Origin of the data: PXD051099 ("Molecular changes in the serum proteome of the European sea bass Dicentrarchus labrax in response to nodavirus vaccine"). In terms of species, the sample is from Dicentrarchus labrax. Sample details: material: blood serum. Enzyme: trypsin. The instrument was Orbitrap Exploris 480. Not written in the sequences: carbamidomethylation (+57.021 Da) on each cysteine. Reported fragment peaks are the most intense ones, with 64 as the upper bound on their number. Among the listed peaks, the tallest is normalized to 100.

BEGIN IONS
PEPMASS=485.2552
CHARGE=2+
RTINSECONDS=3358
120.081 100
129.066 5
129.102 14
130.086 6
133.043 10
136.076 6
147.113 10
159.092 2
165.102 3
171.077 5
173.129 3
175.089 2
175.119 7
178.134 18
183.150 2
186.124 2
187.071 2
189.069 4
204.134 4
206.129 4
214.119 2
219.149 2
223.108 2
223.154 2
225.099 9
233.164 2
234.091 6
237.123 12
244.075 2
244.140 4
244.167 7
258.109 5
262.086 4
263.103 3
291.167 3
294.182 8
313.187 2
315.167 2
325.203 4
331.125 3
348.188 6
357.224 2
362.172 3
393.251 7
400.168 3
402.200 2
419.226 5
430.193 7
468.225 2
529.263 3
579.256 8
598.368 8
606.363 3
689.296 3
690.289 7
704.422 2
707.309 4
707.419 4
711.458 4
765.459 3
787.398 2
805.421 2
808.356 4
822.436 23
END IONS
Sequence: FN[Deamidated]TNVVFK
Match confidence: 0.99
Could also be: none found
Cleavages seen: 6 of 7 | Organism: Dicentrarchus labrax | Residues whose order the peaks leave open: N4-V5
Marked peaks: y1 = 147.113 | y2 = 294.182 | y3 = 393.251 | y5 = 606.363 | y7 = 822.436 | b2 = 263.103 | y1-H2O = 129.102 | y1-NH3 = 130.086 | int. NV-CO = 186.124 | int. NV = 214.119 | int. NVV = 313.187 | int. TNV = 315.167 | int. N[Deamidated]TN = 331.125 | int. N[Deamidated]TNV = 430.193 | Imm-F = 120.081